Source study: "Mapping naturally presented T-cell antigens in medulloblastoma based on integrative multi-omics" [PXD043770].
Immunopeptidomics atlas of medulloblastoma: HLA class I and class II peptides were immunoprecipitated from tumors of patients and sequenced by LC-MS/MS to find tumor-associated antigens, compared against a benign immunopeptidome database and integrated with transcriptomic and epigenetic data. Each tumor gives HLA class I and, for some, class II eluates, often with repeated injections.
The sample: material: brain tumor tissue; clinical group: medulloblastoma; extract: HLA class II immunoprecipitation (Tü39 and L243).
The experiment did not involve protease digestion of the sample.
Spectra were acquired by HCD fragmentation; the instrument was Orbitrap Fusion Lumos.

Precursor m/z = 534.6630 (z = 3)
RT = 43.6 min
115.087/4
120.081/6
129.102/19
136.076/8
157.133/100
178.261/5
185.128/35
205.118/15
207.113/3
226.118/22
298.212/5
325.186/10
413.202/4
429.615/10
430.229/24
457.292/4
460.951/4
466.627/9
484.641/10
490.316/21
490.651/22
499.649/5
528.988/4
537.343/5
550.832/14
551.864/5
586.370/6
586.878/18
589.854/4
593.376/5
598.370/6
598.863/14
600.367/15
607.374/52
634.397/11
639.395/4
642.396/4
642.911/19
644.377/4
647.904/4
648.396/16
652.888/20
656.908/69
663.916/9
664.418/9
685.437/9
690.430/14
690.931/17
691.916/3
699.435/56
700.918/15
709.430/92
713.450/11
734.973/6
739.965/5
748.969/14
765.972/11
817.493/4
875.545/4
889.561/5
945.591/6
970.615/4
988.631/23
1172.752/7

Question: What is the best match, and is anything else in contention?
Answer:
1) ALLVRYTKKVPQVS, probability 0.99

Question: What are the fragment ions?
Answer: 136.076 [immonium Y] | 157.133 [a2] | 185.128 [b2] | 205.118 [y2] | 226.118 [PQ internal] | 298.212 [b3] | 325.186 [VPQ internal] | 413.202 [y4-NH3] | 430.229 [y4] | 528.988 [p-NH3+++] | 537.343 [b9++] | 586.878 [b10++] | 644.377 [y11-NH3++] | 652.888 [y11++] | 690.430 [b12-H2O++] | 690.931 [b12-H2O++ isotope] | 699.435 [b12++] | 700.918 [y12-NH3++] | 709.430 [y12++] | 739.965 [b13-H2O++] | 748.969 [b13++] | 765.972 [y13++] | 817.493 [b7] | 945.591 [b8] | 1172.752 [b10]

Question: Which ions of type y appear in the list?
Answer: y2, y4, y11, y12 and y13.

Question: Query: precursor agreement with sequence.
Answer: The error is +0.4 ppm relative to the theoretical m/z of 534.6628.

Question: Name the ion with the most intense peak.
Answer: Ion: a2. m/z: 157.133. Corresponds to the first 2 residues (AL), charge 1+, minus CO.